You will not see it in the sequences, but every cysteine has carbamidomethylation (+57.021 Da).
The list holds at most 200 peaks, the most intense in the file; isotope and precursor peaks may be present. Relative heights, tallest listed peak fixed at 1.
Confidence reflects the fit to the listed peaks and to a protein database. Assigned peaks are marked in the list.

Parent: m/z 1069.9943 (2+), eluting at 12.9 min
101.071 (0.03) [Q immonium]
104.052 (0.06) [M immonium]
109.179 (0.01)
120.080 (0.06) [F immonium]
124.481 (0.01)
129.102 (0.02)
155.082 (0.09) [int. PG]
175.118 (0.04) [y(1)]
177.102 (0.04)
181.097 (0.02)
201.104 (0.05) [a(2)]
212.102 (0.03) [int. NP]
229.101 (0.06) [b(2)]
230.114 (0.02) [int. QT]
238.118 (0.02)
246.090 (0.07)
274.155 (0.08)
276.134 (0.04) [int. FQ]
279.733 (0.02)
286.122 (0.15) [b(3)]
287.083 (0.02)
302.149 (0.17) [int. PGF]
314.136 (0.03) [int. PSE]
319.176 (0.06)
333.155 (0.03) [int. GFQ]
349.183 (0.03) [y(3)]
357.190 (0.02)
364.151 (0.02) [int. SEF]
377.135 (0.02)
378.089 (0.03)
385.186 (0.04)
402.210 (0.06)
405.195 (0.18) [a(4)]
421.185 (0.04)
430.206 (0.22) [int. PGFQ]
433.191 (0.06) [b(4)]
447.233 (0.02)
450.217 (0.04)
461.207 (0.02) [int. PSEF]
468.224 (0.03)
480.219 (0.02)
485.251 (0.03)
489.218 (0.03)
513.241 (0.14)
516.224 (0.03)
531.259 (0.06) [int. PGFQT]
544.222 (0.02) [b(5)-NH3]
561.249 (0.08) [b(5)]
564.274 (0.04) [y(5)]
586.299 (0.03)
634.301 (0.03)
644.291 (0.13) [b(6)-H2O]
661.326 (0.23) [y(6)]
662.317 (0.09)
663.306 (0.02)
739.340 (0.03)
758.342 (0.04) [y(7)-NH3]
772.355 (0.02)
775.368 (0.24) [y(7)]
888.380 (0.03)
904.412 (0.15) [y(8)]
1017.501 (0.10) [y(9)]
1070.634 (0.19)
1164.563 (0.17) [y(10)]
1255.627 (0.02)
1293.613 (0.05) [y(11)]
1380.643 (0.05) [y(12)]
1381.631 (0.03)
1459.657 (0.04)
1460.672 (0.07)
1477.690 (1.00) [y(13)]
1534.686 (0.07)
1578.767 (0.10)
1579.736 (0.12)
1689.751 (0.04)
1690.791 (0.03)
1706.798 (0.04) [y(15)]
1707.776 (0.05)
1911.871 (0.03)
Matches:
1) MPGFQTPSEFLENPSQSSR: very high
PTMs: none | Elemental formula: C92H139N25O32S | Monoisotopic mass: 2137.9739 Da | Error: +0.1 ppm | Matched intensity: 66% | Backbone bonds with an ion: 15 of 18 | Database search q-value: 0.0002 | Neutral mass: 2137.974 Da

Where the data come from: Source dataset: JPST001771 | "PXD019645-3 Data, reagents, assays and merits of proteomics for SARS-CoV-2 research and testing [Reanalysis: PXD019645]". Conditions of this sample: material: cells. Protease used: trypsin. Instrument of acquisition: Orbitrap Fusion Lumos.